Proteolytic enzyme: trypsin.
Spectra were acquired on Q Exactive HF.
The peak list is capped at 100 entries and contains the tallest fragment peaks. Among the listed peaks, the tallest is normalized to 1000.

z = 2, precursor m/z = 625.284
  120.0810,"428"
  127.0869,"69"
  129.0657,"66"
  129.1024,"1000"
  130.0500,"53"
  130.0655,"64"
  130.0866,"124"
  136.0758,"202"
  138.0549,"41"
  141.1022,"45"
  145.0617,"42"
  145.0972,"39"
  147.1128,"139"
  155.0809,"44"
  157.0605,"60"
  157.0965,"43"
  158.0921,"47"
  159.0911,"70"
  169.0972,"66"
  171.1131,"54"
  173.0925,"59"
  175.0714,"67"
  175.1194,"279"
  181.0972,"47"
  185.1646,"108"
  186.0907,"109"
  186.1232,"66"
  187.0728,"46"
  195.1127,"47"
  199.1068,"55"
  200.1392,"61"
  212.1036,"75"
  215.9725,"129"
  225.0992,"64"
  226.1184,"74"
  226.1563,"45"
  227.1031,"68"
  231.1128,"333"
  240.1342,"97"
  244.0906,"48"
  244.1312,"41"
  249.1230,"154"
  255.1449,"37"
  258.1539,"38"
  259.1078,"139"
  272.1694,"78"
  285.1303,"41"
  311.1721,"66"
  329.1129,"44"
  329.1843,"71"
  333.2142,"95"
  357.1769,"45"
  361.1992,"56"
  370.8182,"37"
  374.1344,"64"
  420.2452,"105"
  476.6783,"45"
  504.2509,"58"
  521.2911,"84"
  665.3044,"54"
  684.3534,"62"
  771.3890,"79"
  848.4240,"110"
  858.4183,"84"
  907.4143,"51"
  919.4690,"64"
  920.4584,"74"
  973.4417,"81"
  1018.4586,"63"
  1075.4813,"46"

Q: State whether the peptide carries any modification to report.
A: No, none to report.

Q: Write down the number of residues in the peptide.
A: Number of residues: 11.

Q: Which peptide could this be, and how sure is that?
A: EFDSSYTSSVK (0.99)

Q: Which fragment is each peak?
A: immonium F = 120.0810, y1-H2O = 129.1024, y1-NH3 = 130.0866, immonium Y = 136.0758, y1 = 147.1128, a2 = 249.1230, b2-H2O = 259.1078, y3 = 333.2142, b3-H2O = 374.1344, y4 = 420.2452, y5 = 521.2911, y6 = 684.3534, y7 = 771.3890, y8 = 858.4183, y9 = 973.4417

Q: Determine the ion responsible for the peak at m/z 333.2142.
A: m/z 333.2142 represents y3, namely the last 3 residues (SVK), charge 1+.

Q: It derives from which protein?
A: Cell surface glycoprotein 1 (ALT_5444, A0AAN4TBB7, Aspergillus lentulus), residues 370 to 380 (not unique: other genes encoding it, 2).

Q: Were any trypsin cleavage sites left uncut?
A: None present.